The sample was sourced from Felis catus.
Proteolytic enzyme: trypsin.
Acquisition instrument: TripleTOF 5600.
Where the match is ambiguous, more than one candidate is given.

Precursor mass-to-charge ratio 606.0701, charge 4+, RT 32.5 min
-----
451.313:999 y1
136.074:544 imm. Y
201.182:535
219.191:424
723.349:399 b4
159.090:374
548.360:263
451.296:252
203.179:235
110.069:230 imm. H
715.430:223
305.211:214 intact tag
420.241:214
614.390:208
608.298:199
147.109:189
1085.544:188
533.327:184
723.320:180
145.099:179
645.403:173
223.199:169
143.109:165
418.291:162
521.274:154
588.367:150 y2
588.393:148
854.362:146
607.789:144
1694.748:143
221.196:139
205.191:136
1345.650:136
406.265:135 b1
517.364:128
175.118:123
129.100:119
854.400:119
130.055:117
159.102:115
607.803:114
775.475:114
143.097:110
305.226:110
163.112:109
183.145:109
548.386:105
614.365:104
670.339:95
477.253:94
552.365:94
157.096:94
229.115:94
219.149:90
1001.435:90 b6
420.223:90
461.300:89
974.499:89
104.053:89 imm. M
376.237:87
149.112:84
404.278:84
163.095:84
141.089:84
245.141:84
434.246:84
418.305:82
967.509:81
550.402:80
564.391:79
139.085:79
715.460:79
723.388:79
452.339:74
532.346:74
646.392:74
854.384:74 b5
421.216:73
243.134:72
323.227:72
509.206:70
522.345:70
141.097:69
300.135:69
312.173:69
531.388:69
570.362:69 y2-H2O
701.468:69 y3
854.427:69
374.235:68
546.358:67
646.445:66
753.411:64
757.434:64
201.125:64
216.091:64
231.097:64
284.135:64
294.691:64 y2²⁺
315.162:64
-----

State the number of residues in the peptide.
The peptide is 15 residues long.

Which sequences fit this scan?
(itraq8)-TDSDMFVNTEYLIHK(itraq8) (confident)

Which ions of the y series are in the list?
y1, y2 and y3.

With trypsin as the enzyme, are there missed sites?
None were missed.

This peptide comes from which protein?
Hexosyltransferase (B3GALT2, A0ABI7YQS1), residues 251 to 265.